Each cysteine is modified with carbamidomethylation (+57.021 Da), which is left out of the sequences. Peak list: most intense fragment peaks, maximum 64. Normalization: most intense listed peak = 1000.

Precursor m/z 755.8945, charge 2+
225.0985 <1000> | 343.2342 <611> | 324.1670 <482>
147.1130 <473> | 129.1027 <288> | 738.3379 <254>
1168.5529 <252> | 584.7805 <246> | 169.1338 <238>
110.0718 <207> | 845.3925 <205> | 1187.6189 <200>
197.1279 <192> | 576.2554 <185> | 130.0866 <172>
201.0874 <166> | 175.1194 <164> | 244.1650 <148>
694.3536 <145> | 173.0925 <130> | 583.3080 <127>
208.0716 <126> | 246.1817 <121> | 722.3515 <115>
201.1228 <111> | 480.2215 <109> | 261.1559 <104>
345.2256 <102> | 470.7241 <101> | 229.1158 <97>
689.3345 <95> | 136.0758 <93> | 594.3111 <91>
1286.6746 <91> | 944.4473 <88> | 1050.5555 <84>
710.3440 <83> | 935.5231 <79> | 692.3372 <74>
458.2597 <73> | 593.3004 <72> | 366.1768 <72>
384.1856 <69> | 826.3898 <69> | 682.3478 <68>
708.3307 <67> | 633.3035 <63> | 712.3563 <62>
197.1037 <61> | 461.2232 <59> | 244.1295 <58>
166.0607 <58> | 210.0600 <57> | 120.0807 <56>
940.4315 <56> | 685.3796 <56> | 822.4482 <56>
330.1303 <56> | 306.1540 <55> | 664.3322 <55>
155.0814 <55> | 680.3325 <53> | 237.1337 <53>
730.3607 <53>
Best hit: SHVHDLHNLDPVK (prob. 99%)
Modifications: none
Formula: C66H103N21O20
Theoretical neutral mass: 1509.7688 Da
Precursor error: +3.7 ppm
Cleavages seen: 11 of 12
Species: Caenorhabditis elegans
Observed mass: 1509.774 Da
Order not shown by the fragments: S1-H2
Identified fragments: 147.1130 y1; 246.1817 y2; 343.2342 y3; 458.2597 y4; 685.3796 y6; 822.4482 y7; 935.5231 y8; 1050.5555 y9; 1187.6189 y10; 594.3111 y10++; 1286.6746 y11; 225.0985 b2; 324.1670 b3; 461.2232 b4; 576.2554 b5; 689.3345 b6; 826.3898 b7; 940.4315 b8; 470.7241 b8++; 1168.5529 b10; 584.7805 b10++; 633.3035 b11++; 129.1027 y1-H2O; 130.0866 y1-NH3; 306.1540 b3-H2O; 197.1037 a2; 169.1338 internal-PV-CO; 197.1279 internal-PV; 237.1337 internal-HV; 366.1768 internal-HDL; 480.2215 internal-DLHN; 110.0718 immonium H

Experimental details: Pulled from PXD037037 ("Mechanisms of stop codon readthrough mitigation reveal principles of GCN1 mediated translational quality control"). The study's record names Caenorhabditis elegans and Homo sapiens. The sample was digested using trypsin. Instrument: Q Exactive HF, HCD.